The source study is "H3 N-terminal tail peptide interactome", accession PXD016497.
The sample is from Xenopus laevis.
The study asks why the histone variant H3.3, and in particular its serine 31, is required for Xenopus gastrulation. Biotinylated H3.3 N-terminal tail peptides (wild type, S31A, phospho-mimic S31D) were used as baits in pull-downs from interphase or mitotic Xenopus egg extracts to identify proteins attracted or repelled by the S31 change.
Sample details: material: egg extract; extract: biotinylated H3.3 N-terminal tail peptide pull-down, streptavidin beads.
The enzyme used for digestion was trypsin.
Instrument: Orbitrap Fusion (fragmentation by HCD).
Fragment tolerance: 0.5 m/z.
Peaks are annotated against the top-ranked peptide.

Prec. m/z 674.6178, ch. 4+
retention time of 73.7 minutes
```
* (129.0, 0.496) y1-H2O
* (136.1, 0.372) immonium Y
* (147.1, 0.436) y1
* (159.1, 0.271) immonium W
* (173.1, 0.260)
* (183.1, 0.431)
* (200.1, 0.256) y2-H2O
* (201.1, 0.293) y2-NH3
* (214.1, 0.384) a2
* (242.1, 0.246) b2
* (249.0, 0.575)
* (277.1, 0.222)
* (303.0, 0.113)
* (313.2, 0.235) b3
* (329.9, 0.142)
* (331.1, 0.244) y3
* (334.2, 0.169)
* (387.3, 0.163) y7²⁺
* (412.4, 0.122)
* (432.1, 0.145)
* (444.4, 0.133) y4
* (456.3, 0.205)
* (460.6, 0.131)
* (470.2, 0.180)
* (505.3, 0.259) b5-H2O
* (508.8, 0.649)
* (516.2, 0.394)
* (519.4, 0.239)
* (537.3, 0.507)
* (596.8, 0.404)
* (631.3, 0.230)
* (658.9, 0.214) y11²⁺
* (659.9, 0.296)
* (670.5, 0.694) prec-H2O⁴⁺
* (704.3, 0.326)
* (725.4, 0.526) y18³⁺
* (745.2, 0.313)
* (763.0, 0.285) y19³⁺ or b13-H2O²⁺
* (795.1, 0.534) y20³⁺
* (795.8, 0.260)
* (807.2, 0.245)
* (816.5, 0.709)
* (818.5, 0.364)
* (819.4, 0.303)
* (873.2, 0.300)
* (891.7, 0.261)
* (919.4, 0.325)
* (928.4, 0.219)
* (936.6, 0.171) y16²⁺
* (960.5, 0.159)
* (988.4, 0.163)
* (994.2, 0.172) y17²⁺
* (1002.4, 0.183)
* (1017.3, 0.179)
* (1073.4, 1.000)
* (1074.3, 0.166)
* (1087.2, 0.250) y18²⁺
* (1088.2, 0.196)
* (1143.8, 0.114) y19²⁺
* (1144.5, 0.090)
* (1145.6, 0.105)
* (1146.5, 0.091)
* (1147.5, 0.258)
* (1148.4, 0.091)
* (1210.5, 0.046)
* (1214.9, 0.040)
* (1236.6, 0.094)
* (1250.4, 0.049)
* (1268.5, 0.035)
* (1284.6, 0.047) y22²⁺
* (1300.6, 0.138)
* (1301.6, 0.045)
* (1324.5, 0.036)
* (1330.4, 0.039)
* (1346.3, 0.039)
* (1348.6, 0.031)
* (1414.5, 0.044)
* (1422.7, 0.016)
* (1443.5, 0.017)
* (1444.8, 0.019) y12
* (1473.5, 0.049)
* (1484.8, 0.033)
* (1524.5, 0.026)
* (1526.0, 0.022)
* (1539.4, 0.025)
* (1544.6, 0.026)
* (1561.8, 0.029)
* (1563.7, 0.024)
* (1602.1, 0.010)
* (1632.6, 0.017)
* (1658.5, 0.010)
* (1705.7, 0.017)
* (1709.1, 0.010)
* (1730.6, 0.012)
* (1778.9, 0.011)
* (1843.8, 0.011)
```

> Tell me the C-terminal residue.
Lysine, K.

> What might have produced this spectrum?
QLAPIWDQLGEKYKDHESIIIAK
Conf.: high
Close rivals: nothing close

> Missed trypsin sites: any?
2 altogether: after K12 and K14.

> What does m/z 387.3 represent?
Ion y7²⁺ is the peak at m/z 387.3: the last 7 residues (ESIIIAK), charge 2+.

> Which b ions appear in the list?
b2 and b3.